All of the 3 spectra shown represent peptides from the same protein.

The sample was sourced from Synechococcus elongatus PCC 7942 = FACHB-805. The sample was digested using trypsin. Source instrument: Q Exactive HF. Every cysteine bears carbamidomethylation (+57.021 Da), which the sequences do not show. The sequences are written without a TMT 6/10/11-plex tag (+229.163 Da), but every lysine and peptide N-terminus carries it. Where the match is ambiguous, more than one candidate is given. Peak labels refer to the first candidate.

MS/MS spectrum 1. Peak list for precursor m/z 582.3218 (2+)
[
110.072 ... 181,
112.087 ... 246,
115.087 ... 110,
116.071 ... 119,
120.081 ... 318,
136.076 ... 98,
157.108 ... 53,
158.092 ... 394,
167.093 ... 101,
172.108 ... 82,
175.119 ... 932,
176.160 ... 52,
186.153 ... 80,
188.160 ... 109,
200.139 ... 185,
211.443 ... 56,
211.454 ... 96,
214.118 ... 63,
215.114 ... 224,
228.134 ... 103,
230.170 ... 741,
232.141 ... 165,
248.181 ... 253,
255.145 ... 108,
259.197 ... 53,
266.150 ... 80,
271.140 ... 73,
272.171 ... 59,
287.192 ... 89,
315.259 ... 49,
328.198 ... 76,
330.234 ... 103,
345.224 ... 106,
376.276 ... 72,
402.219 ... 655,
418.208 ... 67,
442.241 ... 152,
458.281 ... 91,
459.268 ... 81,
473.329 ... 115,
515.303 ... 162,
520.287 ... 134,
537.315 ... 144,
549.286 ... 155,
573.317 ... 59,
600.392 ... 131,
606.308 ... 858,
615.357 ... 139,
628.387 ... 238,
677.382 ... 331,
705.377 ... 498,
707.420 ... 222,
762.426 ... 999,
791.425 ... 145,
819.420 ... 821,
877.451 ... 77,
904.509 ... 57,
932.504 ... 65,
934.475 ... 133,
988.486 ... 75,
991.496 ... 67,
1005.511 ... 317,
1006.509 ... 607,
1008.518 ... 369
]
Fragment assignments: {"y1 +R": 175.12, "y2 +G": 232.14, "y3 +I": 345.22, "y4 +N": 459.27, "y6 +GV": 615.36, "y7 +F": 762.43, "y8 +D": 877.45, "b1 +G": 287.19, "b2 +D": 402.22, "b3 +F": 549.29, "b4 +G": 606.31, "b5 +V": 705.38, "b6 +N": 819.42, "b7 +I": 932.50, "y1-H2O": 157.11, "y1-NH3": 158.09, "y2-NH3": 215.11, "y3-NH3": 328.20, "y4-NH3": 442.24, "a1": 259.20, "a5": 677.38, "a6": 791.43, "a7": 904.51, "precursor-H2O++": 573.32, "int(NI-CO)": 200.14, "int(VN)": 214.12, "int(NI)": 228.13, "int(GVN)": 271.14, "int(FGVN)": 418.21, "immonium R-NH3": 112.09, "immonium F": 120.08, "whole tag": 230.17}
Proposed peptide: GDFGVNIGR
Conf.: 99%
Probably mixed in: LDGIPPAPR [z=2] - y2 272.17, b2 458.28, b3 515.30, y5 537.32, b4 628.39, y7 707.42

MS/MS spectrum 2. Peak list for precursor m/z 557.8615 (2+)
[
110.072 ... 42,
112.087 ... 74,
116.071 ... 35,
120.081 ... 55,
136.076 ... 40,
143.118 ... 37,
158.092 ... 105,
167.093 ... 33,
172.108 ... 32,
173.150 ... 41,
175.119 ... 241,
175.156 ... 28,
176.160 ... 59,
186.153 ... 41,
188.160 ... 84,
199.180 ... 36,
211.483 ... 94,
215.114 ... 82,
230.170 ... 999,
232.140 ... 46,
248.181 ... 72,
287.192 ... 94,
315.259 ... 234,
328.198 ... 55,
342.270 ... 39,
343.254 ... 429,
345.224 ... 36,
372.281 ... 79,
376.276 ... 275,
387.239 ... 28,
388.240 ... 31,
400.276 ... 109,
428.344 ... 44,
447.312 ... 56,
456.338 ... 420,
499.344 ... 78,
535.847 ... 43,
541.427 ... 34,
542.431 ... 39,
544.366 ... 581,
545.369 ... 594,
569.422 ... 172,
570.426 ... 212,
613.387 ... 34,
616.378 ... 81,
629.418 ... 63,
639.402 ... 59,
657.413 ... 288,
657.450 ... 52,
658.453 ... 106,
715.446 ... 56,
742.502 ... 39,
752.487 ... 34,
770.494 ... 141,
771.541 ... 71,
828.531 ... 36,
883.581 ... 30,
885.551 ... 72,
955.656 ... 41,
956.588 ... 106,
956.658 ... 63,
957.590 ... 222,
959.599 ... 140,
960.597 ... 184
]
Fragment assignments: {"y1 +R": 175.12, "y2 +G": 232.14, "y3 +I": 345.22, "y6 +GTI": 616.38, "y7 +V": 715.45, "y8 +L": 828.53, "b1 +G": 287.19, "b2 +L": 400.28, "b3 +V": 499.34, "b5 +GT": 657.41, "b6 +I": 770.49, "b7 +I": 883.58, "y1-NH3": 158.09, "y2-NH3": 215.11, "y3-NH3": 328.20, "b5-H2O": 639.40, "b6-H2O": 752.49, "a2": 372.28, "a5": 629.42, "a6": 742.50, "immonium R-NH3": 112.09, "whole tag": 230.17}
Proposed peptide: GLVGTIIGR
Conf.: 99%

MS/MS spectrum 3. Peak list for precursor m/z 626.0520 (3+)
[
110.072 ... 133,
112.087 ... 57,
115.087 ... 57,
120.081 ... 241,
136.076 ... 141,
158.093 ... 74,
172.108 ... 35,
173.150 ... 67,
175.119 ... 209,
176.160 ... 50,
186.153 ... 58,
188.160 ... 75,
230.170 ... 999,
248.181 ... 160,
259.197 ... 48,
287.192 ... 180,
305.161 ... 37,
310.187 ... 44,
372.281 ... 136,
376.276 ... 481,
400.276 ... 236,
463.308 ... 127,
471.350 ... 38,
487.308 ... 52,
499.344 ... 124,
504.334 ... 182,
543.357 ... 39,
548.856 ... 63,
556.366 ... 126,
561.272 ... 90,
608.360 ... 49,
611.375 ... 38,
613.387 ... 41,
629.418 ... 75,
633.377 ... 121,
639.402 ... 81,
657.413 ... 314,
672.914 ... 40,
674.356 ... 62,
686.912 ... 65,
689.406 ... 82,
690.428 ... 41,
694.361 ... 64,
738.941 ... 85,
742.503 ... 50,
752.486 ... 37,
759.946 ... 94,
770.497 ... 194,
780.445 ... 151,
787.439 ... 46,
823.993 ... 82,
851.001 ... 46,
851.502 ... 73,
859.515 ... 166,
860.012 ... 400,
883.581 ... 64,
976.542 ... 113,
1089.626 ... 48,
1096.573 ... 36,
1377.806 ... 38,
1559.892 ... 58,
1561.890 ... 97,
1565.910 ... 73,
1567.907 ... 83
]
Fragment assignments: {"y1 +K": 376.28, "y2 +Q": 504.33, "y3 +E": 633.38, "y4 +F": 780.45, "y10": 1377.81, "y10++": 689.41, "y11++ +V": 738.94, "b1 +G": 287.19, "b2 +L": 400.28, "b3 +V": 499.34, "b4 +G": 556.37, "b5 +T": 657.41, "b6 +I": 770.50, "b7 +I": 883.58, "b9++ +GR": 548.86, "b11++ +FE": 686.91, "y2-NH3": 487.31, "y6-NH3": 976.54, "y7-NH3": 1089.63, "b5-H2O": 639.40, "b6-H2O": 752.49, "b10-H2O++": 613.39, "a1": 259.20, "a2": 372.28, "a3": 471.35, "a5": 629.42, "a6": 742.50, "immonium R-NH3": 112.09, "immonium F": 120.08, "whole tag": 230.17}
Proposed peptide: GLVGTIIGRFEQK
Conf.: 99%

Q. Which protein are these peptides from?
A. Nucleoside diphosphate kinase (ndk, P50590).

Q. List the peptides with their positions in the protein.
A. GLVGTIIGR (16-24), GLVGTIIGRFEQK (16-28), GDFGVNIGR (103-111).

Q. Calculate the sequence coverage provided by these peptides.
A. 22 of 149 residues, which is 15%.